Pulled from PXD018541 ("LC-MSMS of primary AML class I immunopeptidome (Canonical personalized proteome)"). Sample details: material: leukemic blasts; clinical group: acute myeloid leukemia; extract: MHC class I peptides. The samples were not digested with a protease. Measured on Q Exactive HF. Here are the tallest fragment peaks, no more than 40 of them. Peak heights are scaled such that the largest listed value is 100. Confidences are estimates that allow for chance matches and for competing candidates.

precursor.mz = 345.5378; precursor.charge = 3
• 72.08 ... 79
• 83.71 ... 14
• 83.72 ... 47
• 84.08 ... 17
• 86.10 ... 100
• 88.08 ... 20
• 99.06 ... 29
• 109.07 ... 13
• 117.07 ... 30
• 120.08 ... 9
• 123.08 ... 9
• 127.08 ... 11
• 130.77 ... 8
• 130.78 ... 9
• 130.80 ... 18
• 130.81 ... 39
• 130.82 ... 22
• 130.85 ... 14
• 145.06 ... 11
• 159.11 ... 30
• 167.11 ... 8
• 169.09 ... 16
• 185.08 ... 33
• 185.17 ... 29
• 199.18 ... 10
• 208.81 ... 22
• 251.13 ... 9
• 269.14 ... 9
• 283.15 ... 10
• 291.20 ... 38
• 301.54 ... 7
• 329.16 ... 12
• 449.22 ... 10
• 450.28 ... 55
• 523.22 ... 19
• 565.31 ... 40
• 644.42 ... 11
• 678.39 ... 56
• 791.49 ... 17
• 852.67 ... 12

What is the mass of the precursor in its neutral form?
Subtract 1.00728 from the m/z and multiply the result by 3: 1033.592 Da.

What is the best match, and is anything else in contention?
1. GSVLLDKRF [99%]

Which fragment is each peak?
72.08 (immonium V), 84.08 (immonium K-NH3), 86.10 (immonium L/I), 117.07 (a2), 120.08 (immonium F), 145.06 (b2), 450.28 (y3), 565.31 (y4), 678.39 (y5), 791.49 (y6)

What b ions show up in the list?
b2.

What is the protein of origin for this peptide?
Cytoplasmic FMR1-interacting protein 2 (CYFIP2, Q96F07), residues 743 to 751.

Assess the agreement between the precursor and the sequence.
The m/z calculates to 345.5380, so the error is -0.4 ppm.

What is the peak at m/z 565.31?
The peak at m/z 565.31 comes from y4, that is, the last 4 residues (DKRF), charge 1+.